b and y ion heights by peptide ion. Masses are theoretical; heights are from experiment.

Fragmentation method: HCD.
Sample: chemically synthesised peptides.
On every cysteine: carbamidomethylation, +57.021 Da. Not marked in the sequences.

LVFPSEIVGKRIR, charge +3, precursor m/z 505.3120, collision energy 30
• 700.922 → 11 y12^2+;
• 651.388 → 100 y11^2+;
• 577.854 → 78 y10^2+;
• 529.327 → 13 y9^2+;
• 485.811 → 2 y8^2+;
• 421.290 → 2 y7^2+;
• 360.228 → 2 b3;
• 213.160 → 20 b2;
• 175.119 → 2 y1

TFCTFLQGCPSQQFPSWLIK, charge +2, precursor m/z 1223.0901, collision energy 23
• 1702.735 → 9 b14;
• 1675.826 → 9 y14;
• 1547.767 → 55 y13;
• 1330.715 → 96 y11;
• 1115.465 → 54 b9;
• 1099.032 → 19 y18^2+;
• 1018.572 → 23 y8;
• 955.434 → 11 b8;
• 898.413 → 40 b7;
• 894.959 → 8 y15^2+;
• 890.513 → 37 y7;
• 770.354 → 32 b6;
• 743.445 → 100 y6;
• 657.270 → 11 b5;
• 559.360 → 8 y4;
• 373.281 → 37 y3;
• 260.197 → 10 y2

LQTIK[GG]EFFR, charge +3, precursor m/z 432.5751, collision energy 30
• 953.520 → 6 y6;
• 840.436 → 56 y5;
• 598.298 → 100 y4;
• 527.788 → 4 y7^2+;
• 477.264 → 17 y6^2+;
• 469.256 → 70 y3;
• 456.282 → 2 b4;
• 420.722 → 22 y5^2+;
• 343.198 → 16 b3;
• 322.187 → 34 y2;
• 242.150 → 41 b2;
• 235.132 → 2 y3^2+;
• 175.119 → 30 y1

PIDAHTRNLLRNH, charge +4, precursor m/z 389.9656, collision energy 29
• 673.855 → 42 y11^2+;
• 616.342 → 17 y10^2+;
• 580.823 → 17 y9^2+;
• 539.305 → 12 y4;
• 512.294 → 21 y8^2+;
• 487.267 → 21 y12^3+;
• 461.770 → 4 y7^2+;
• 449.573 → 29 y11^3+;
• 411.230 → 17 y10^3+;
• 387.551 → 12 y9^3+;
• 326.171 → 4 b3;
• 211.144 → 4 b2;
• 156.077 → 100 y1

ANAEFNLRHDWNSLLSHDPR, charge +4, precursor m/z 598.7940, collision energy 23
• 834.898 → 5 b14^2+;
• 778.355 → 8 b13^2+;
• 774.377 → 8 y19^3+;
• 736.363 → 48 y18^3+;
• 724.374 → 10 y6;
• 712.684 → 15 y17^3+;
• 707.668 → 98 b18^3+;
• 670.323 → 8 y11^2+;
• 669.670 → 10 y16^3+;
• 620.647 → 2 y15^3+;
• 611.290 → 5 y5;
• 524.258 → 2 y4;
• 272.172 → 100 y2;
• 257.124 → 5 b3;
• 186.087 → 18 b2

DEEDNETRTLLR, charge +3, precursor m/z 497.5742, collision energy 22
• 688.344 → 2 y11^2+;
• 623.823 → 100 y10^2+;
• 559.302 → 30 y9^2+;
• 501.788 → 8 y8^2+;
• 444.767 → 2 y7^2+;
• 380.245 → 5 y6^2+;
• 374.119 → 3 b3;
• 288.203 → 1 y2;
• 245.077 → 23 b2

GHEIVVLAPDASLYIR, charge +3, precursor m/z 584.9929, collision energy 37
• 1118.620 → 2 y10;
• 1005.536 → 9 y9;
• 934.499 → 86 y8;
• 837.446 → 79 y7;
• 819.472 → 13 b8;
• 748.435 → 24 b7;
• 722.420 → 100 y6;
• 651.382 → 45 y5;
• 635.351 → 95 b6;
• 564.350 → 24 y4;
• 536.283 → 84 b5;
• 503.272 → 1 y9^2+;
• 467.753 → 43 y8^2+;
• 451.266 → 31 y3;
• 437.214 → 56 b4;
• 374.721 → 1 b7^2+;
• 324.130 → 62 b3;
• 318.179 → 2 b6^2+;
• 288.203 → 9 y2;
• 195.088 → 23 b2;
• 175.119 → 32 y1